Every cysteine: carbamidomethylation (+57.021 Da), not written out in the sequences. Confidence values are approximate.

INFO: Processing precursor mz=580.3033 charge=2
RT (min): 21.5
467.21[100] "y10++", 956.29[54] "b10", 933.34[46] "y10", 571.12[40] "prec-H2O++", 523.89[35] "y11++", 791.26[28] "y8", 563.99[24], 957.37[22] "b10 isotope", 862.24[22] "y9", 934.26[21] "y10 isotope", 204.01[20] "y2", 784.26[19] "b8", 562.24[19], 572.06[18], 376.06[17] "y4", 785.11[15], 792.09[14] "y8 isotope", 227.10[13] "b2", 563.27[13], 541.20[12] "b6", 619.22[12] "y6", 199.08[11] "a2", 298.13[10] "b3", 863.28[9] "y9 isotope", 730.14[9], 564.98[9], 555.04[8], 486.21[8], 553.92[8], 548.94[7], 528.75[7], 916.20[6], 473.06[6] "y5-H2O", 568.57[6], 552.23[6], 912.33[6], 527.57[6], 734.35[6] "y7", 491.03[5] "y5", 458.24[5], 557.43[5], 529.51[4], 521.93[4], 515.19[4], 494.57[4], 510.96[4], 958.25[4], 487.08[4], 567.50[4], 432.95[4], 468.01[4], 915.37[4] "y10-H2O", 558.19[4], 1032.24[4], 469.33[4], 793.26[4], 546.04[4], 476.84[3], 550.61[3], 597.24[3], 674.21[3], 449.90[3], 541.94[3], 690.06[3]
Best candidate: LLAAGDKDGDGK
Match probability: 99%
Modified residues: none; Intensity explained: 66%; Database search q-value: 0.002; Peptide ends: one end was not made by the enzyme; Stretches of unproven order: G9-D10, G11-K12

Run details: The proteins underwent trypsin digestion. MS/MS fragmentation: CID. Expect fragment mass errors of up to 0.5 m/z.